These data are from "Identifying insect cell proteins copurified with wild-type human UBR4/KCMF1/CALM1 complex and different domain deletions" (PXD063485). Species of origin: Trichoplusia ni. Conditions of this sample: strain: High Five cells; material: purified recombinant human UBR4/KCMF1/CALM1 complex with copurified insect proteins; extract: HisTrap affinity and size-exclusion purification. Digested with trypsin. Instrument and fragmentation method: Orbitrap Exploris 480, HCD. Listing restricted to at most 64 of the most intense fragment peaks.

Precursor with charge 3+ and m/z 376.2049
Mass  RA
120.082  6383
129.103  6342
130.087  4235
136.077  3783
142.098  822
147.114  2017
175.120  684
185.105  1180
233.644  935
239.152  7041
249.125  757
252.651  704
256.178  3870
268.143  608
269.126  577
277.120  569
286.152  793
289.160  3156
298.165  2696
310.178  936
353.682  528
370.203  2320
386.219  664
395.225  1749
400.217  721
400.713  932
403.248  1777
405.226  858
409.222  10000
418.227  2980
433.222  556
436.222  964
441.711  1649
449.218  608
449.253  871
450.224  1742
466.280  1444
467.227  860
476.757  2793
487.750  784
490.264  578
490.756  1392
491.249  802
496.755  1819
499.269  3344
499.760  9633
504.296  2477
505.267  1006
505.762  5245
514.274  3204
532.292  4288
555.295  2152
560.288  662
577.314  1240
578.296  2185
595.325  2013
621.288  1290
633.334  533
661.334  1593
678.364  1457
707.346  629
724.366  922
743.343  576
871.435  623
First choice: VRFEERYK (confident)
Modified residues: none
Calculated mass: 1125.5931 Da
Backbone bonds with an ion: 7 of 7
Source protein: 60S ribosomal protein L27 (LOC113502118, A0A7E5WF28)
Residues the ladder does not order: none
Explained peaks:
120.082 → imm(F)
129.103 → y_1-H2O
130.087 → y_1-NH3
136.077 → imm(Y)
147.114 → y_1
233.644 → y_3++
239.152 → b_2-NH3
249.125 → int FE-CO
256.178 → b_2
268.143 → int ER-H2O
277.120 → int FE
286.152 → int ER
289.160 → y_4-H2O++
298.165 → y_4++
310.178 → y_2
353.682 → y_5-H2O++
370.203 → parent-H2O+++
386.219 → b_3-NH3
400.217 → b_6-H2O++
400.713 → b_6-NH3++
403.248 → b_3
409.222 → b_6++
433.222 → int RFE
436.222 → y_6++
449.218 → int ERY
449.253 → y_3-NH3
466.280 → y_3
490.756 → b_7++
504.296 → a_4
505.267 → y_7-H2O++
505.762 → y_7-NH3++
514.274 → y_7++
532.292 → b_4
577.314 → y_4-H2O
578.296 → y_4-NH3
595.325 → y_4
661.334 → b_5
707.346 → y_5-NH3
724.366 → y_5
871.435 → y_6